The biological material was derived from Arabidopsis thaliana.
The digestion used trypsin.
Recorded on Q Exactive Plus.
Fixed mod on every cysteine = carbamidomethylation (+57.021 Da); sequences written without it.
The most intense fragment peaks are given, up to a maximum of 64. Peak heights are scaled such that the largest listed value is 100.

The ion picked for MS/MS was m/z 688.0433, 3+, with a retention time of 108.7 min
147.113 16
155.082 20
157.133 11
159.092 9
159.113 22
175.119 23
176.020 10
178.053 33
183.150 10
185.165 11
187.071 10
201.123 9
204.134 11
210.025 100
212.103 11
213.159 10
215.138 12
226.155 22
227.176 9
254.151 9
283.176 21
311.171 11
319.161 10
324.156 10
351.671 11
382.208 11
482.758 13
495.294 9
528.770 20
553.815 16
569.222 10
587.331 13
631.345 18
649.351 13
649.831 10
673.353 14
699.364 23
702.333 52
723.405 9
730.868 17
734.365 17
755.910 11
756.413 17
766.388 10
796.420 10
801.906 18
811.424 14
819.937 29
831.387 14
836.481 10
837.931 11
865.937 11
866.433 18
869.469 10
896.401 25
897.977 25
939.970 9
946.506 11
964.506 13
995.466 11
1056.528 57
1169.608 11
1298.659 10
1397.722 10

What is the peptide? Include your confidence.
IGPGVQIVELPKEPQNMGR (0.99)

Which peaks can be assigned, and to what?
175.119 y1, 212.103 internal GPG, 254.151 internal PGV, 311.171 internal GPGV, 351.671 y6++, 382.208 internal PGVQ, 495.294 internal PGVQI, 528.770 y9++, 631.345 y17+++, 649.831 y11++, 699.364 y12++, 702.333 y6, 755.910 y13++, 756.413 y13++ isotope, 811.424 y14-NH3++, 819.937 y14++, 831.387 y7, 869.469 y15++, 897.977 y16++, 946.506 y17++, 1056.528 y9, 1169.608 y10, 1298.659 y11, 1397.722 y12